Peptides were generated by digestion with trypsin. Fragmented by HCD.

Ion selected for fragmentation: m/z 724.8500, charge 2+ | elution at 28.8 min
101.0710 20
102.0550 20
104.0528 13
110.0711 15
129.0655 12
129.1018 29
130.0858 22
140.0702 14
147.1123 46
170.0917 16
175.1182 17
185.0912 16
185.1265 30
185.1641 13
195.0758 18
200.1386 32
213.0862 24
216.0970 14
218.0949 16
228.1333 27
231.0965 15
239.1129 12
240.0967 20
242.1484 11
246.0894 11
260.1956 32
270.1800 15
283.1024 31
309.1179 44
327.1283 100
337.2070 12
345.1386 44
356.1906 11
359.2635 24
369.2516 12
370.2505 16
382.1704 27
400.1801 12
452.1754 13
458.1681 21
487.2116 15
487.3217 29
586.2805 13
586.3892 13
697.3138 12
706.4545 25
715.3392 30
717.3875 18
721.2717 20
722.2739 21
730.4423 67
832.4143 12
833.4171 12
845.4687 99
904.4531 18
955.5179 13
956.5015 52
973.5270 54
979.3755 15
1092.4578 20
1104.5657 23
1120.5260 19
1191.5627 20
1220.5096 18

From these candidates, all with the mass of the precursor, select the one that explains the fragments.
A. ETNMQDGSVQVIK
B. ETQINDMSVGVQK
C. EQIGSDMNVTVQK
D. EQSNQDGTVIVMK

Answer: A
Per candidate, the matched b and y ions number 11 for A, 3 for B, 1 for C and 3 for D.

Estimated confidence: confident
Explained peaks: 147.1123 y1; 260.1956 y2; 359.2635 y3; 487.3217 y4; 586.3892 y5; 730.4423 y7; 845.4687 y8; 973.5270 y9; 1104.5657 y10; 231.0965 b2; 345.1386 b3; 129.1018 y1-H2O; 130.0858 y1-NH3; 955.5179 y9-H2O; 956.5015 y9-NH3; 213.0862 b2-H2O; 327.1283 b3-H2O; 458.1681 b4-H2O; 102.0550 a1; 200.1386 int VQ-CO; 216.0970 int TN; 218.0949 int NM-CO; 228.1333 int VQ; 246.0894 int NM; 101.0710 immonium Q; 104.0528 immonium M